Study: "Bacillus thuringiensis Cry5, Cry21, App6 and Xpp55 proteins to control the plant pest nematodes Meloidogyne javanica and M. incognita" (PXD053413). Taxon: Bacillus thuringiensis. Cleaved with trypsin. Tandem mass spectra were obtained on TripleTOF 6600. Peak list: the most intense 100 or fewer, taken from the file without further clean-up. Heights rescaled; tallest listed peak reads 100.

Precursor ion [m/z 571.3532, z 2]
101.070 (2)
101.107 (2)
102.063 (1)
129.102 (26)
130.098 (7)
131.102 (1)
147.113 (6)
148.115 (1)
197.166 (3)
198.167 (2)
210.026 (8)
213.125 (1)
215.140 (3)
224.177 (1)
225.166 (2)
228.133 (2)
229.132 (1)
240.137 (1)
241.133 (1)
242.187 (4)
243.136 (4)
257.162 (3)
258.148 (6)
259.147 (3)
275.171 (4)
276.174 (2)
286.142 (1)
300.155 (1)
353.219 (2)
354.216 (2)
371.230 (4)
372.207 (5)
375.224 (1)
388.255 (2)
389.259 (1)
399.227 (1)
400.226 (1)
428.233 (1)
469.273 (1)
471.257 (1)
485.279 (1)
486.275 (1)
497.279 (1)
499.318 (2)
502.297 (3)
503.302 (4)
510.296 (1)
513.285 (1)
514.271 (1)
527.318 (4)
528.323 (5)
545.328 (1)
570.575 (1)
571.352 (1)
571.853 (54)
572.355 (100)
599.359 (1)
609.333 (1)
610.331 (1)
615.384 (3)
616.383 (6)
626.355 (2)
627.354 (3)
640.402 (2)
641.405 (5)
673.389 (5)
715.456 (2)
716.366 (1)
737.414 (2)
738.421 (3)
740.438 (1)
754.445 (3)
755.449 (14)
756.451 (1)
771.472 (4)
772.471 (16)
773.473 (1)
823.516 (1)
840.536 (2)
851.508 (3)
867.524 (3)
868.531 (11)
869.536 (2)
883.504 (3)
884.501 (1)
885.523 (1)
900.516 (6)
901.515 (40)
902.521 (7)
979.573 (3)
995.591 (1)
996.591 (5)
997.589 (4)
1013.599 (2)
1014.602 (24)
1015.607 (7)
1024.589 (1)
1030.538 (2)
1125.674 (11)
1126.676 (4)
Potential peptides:
1. KLEGVINIQK, probability 99%
Modifications: none
Chemical formula: C51H92N14O15
Calculated mass: 1140.6867 Da
Precursor error: +4.5 ppm
Bonds covered: 8 of 9
Measured neutral mass: 1140.692 Da
Residues the ladder does not order: G4-V5
Matched peaks:
ion	m/z
immonium Q	101.070
a1	101.107
y1-H2O	129.102
y1	147.113
y1 13C	148.115
b2-H2O	224.177
b2	242.187
y2-H2O	257.162
y2-NH3	258.148
y2	275.171
EGV internal	286.142
LEG internal	300.155
b3-H2O	353.219
b3	371.230
y3	388.255
y3 13C	389.259
LEGV internal	399.227
y4	502.297
b5-NH3	510.296
b5	527.318
precursor^2	571.352
y5	615.384
b6	640.402
b7-NH3	737.414
b7	754.445
y7	771.472
b8	867.524
y8	900.516
b9	995.591
y9	1013.599